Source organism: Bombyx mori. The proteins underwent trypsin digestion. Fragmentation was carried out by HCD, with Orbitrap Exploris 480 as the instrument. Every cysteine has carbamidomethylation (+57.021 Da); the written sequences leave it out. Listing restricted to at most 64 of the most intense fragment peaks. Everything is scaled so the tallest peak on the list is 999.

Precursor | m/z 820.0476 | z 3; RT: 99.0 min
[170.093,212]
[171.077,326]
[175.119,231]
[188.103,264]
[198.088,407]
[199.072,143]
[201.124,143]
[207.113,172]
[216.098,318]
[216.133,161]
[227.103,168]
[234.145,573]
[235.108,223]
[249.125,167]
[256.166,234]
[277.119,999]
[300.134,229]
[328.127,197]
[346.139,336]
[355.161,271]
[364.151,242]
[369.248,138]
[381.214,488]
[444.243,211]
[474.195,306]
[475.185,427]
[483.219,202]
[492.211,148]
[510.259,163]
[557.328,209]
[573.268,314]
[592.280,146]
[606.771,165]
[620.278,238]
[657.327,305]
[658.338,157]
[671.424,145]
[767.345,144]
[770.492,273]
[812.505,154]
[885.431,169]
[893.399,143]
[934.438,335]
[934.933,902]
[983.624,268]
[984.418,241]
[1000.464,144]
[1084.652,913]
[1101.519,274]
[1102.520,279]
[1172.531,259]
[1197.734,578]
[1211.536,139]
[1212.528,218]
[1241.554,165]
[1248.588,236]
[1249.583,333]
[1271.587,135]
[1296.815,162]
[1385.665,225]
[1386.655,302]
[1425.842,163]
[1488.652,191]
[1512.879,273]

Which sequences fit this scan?
QSFEVPEQQHFTDLDFQ(+0.98)FSK, 0.99

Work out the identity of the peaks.
a2+: 188.103
b2-H2O+: 198.088
b2-NH3+: 199.072
b2+: 216.098
y2-H2O+: 216.133
y2+: 234.145
b3-NH3+: 346.139
internal-PEQ: 355.161
internal-SFE: 364.151
y3+: 381.214
b4-H2O+: 474.195
b4-NH3+: 475.185
internal-PEQQ: 483.219
b4+: 492.211
y4+: 510.259
b5-H2O+: 573.268
internal-PEQQH: 620.278
y5+: 657.327
internal-PEQQHF: 767.345
y7+: 885.431
y15++: 934.438
y8+: 1000.464
y9+: 1101.519
y9+ isotope: 1102.520
y10+: 1248.588
y10+ isotope: 1249.583
y11+: 1385.665

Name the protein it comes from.
Egg-specific protein (693022, Q17219), residues 522 to 541.

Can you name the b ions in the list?
b2 and b4.

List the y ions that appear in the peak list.
y2, y3, y4, y5, y7, y8, y9, y10, y11 and y15.